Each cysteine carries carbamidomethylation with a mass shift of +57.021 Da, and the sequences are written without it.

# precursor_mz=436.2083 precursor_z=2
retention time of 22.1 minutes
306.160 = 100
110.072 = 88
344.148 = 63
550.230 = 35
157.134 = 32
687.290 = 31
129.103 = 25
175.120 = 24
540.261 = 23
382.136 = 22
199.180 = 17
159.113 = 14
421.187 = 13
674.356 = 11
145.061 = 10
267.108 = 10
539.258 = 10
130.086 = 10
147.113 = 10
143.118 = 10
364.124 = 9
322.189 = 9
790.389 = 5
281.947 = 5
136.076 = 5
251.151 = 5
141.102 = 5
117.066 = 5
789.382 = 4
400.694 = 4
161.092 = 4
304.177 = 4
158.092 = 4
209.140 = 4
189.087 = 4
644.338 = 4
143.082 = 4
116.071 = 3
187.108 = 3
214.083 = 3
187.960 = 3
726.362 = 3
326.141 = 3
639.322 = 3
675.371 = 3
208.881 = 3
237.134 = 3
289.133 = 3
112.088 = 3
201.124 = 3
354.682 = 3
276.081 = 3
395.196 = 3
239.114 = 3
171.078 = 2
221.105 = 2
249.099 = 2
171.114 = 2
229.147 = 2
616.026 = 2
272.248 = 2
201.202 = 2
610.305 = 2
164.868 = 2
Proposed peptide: ALHEDMR
Est. probability: 99%
Modified residues: none
Matched intensity: 64%
Cleavages seen: 6 of 6
Ions assigned: 110.072 (imm(H)), 112.088 (imm(R-NH3)), 157.134 (a2), 158.092 (y1-NH3), 175.120 (y1), 251.151 (int. LH), 267.108 (y4-NH3^2), 289.133 (y2-NH3), 304.177 (b3-H2O), 306.160 (y2), 322.189 (b3), 344.148 (y5^2), 364.124 (int. HED-H2O), 382.136 (int. HED), 400.694 (y6^2), 421.187 (y3), 550.230 (y4), 687.290 (y5)

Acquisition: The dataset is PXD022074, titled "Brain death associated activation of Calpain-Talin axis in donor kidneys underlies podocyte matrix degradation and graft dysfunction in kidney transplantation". The sample was prepared from Homo sapiens. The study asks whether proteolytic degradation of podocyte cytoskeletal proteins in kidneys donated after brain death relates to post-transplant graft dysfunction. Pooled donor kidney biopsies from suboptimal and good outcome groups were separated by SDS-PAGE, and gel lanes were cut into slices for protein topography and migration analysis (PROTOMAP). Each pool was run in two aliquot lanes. Experimental condition: run type: fraction series; material: kidney cortex biopsy, pooled; fraction: gel slice 12. Cleaved with trypsin. Measured on Q Exactive HF.